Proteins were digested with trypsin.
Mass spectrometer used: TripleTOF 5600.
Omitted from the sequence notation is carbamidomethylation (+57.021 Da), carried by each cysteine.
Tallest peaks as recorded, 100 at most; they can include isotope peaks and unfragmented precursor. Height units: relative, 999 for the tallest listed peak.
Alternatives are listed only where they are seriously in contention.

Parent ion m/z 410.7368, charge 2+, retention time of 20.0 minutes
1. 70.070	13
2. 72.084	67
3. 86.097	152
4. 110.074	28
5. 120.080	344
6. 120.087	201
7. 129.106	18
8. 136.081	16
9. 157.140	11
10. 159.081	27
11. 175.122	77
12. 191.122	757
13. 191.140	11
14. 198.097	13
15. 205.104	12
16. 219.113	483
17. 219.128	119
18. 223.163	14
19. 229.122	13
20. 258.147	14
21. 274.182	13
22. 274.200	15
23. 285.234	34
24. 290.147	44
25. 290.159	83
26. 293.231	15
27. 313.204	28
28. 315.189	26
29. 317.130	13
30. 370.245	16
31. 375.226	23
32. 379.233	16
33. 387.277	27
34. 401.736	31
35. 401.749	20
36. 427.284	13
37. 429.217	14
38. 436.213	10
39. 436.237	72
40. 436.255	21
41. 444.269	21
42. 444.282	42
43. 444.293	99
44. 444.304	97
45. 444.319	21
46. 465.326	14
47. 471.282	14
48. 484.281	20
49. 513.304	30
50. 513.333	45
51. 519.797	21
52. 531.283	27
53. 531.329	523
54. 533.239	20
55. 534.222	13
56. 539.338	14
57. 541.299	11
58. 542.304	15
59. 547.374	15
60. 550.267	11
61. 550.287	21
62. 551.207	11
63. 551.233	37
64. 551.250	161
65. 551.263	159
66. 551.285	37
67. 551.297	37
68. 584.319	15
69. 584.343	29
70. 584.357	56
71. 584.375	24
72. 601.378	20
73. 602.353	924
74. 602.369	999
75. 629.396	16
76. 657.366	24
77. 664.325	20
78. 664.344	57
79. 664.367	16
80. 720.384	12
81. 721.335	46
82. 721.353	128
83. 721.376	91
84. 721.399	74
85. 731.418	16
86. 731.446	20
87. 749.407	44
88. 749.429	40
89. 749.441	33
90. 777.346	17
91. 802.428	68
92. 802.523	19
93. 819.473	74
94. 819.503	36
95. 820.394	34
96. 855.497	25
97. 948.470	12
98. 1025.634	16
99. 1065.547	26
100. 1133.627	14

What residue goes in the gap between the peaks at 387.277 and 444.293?
The separation is 57.016, consistent with glycine (G) at residue mass 57.021.

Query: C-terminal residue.
Arginine [R].

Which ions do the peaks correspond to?
| m/z | ion |
|---|---|
| 175.12 | y1 +R |
| 274.18 | y2 +V |
| 387.28 | y3 +L |
| 444.29 | y4 +G |
| 531.33 | y5 +S |
| 602.37 | y6 +A |
| 749.43 | y7 +F |
| 375.23 | y7^2+ |
| 219.11 | b2 +AF |
| 290.15 | b3 +A |
| 370.25 | y3-NH3 |
| 584.36 | y6-H2O |
| 731.42 | y7-H2O |
| 191.12 | a2 |
| 401.74 | prec-H2O^2+ |
| 258.15 | int(SGL) |
| 72.08 | V immonium |
| 86.10 | L/I immonium |
| 120.08 | F immonium |

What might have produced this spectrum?
- AFASGLVR (firm)